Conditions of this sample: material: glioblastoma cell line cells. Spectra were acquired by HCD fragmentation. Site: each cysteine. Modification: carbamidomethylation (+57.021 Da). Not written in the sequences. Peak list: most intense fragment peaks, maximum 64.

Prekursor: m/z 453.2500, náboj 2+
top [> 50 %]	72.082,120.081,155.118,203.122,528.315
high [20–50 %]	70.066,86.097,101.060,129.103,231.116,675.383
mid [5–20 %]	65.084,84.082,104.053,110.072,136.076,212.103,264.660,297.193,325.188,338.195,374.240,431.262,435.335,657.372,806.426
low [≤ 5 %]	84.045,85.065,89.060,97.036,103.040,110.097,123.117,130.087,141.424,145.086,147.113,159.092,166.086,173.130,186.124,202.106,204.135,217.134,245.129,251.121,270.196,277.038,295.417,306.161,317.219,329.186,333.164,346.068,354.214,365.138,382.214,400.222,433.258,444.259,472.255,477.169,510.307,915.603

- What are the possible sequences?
  VMFPGGLGK (99%)

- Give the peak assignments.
  70.066	immonium P
72.082	immonium V
84.082	immonium K-NH3
86.097	immonium L/I
104.053	immonium M
120.081	immonium F
129.103	y1-H2O
130.087	y1-NH3
147.113	y1
186.124	y2-H2O
203.122	a2
204.135	y2
212.103	internal-PGG
217.134	internal-FP-CO
231.116	b2
245.129	internal-FP
264.660	y6 2+
317.219	y3
325.188	internal-PGGL
338.195	y7 2+
374.240	y4
431.262	y5
528.315	y6
675.383	y7
806.426	y8

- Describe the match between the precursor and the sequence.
  We calculate m/z 453.2493, so the error is +1.5 ppm.